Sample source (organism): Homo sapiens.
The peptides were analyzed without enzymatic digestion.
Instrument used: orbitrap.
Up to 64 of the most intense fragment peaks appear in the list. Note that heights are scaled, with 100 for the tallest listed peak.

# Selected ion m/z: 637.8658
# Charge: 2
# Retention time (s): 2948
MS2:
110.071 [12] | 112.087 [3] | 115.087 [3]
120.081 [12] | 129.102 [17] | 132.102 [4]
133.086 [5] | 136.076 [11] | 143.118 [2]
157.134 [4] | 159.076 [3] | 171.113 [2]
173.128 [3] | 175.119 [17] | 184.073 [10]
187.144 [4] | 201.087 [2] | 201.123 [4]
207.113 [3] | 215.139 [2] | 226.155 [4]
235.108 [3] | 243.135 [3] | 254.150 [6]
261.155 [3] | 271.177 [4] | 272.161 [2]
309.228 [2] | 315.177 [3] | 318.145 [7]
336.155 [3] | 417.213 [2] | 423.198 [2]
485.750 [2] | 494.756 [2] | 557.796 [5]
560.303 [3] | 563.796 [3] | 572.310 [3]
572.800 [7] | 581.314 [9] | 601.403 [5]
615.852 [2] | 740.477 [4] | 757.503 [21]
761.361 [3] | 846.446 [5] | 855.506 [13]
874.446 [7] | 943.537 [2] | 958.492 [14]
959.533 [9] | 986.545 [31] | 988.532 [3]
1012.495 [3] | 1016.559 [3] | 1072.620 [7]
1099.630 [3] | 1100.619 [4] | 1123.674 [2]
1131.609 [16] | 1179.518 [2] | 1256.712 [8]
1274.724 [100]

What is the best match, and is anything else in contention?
{"GTIMDRSIILR": "99%"}

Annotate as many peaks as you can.
- 112.087: R-NH3 immonium
- 159.076: b2
- 175.119: y1
- 254.150: b3-H2O
- 271.177: y2-NH3
- 272.161: b3
- 485.750: b9-NH3 2+
- 601.403: y5
- 740.477: y6-NH3
- 757.503: y6
- 761.361: b7
- 846.446: a8
- 855.506: y7-NH3
- 874.446: b8
- 986.545: y8-NH3
- 1072.620: a10
- 1099.630: y9-NH3
- 1100.619: b10
- 1274.724: precursor

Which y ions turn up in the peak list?
y1, y5 and y6.

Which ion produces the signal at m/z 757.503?
Identity of m/z 757.503: y6 - the last 6 residues (RSIILR), charge 1+.